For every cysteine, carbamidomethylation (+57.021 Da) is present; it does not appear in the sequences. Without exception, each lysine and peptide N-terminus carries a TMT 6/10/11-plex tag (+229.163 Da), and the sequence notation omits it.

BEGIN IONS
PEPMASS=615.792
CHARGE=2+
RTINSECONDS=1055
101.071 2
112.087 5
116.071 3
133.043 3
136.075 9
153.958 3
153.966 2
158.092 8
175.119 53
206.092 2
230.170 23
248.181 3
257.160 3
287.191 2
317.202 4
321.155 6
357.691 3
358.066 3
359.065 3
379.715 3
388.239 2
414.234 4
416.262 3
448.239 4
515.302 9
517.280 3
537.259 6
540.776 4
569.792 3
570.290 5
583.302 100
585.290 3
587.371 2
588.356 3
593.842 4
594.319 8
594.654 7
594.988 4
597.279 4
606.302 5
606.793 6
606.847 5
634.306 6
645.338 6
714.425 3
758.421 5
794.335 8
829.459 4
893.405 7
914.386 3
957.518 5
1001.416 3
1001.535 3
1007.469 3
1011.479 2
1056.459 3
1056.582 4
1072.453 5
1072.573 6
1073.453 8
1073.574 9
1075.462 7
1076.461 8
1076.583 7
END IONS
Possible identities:
* SMGECVYR: 0.99
Modified residues: only the fixed ones; Explained intensity: 34%; Cleavages seen: 6 of 7; Protein's organism: Oceanidesulfovibrio marinus; Order not shown by the fragments: G3-E4
Annotation: 112.087 is imm(R-NH3) | 133.043 is imm(C(cam)) | 136.075 is imm(Y) | 158.092 is y1-NH3 | 175.119 is y1 | 230.170 is cleaved tag | 317.202 is b1 | 321.155 is y2-NH3 | 448.239 is b2 | 597.279 is y4 | 606.793 is parent-H2O++ | 634.306 is b4 | 794.335 is b5 | 893.405 is b6 | 914.386 is y7 | 1056.459 is b7
Further peaks fit a co-eluting peptide: GTEQLAQVR (2+), giving 388.239 is b2 | 517.280 is b3 | 645.338 is b4 | 714.425 is y6 | 758.421 is b5 | 829.459 is b6 | 957.518 is b7 | 1056.582 is b8

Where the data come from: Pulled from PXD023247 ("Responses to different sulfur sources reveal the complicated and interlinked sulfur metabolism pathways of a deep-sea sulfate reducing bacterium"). Species sampled: Oceanidesulfovibrio marinus. Sample details: run type: fraction series; strain: CS1; material: cells. Digestion protease: trypsin. MS instrument: Q Exactive Plus | fragmentation: HCD.